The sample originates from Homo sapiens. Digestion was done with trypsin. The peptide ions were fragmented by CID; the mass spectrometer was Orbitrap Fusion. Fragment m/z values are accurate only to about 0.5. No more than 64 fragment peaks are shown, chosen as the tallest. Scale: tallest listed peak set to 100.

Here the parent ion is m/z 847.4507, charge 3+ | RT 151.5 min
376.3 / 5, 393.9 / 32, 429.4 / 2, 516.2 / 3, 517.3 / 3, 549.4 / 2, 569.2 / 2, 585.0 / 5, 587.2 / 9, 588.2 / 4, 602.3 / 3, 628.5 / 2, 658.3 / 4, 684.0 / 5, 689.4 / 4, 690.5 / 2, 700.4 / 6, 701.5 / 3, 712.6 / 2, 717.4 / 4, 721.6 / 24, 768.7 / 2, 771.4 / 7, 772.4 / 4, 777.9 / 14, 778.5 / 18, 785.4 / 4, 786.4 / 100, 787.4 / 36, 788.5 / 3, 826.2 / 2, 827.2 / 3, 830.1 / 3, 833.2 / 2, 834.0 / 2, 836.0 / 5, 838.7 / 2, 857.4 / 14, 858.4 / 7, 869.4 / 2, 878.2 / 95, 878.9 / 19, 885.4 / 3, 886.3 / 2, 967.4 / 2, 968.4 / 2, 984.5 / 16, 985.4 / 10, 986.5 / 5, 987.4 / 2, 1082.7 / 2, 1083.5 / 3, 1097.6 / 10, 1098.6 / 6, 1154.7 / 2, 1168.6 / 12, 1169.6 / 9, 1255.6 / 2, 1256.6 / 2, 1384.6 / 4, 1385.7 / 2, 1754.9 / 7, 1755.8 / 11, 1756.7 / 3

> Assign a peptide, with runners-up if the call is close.
* [TMT6plex]-EGWDPAVLASEGLEAPPSEK[TMT6plex] - 0.99

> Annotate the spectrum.
y1	376.3
y5(2+)	393.9
y6(2+)	429.4
b3	602.3
b10(2+)	628.5
b11-H2O(2+)	684.0
y4	689.4
y4+i	690.5
b4	717.4
b12(2+)	721.6
b13(2+)	777.9
y5	786.4
y5+i	787.4
y6 or a6	857.4
b15(2+)	878.2
b6	885.4
b7	984.5
b7+i	985.4
b8	1097.6
b8+i	1098.6
b9	1168.6
b9+i	1169.6
b10	1255.6
b10+i	1256.6
b11	1384.6
b11+i	1385.7
b15	1754.9

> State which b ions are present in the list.
b3, b4, b6, b7, b8, b9, b10, b11, b12, b13 and b15.

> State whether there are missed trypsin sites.
It has none.

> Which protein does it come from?
Nestin (NES, P48681), residues 1330 to 1349.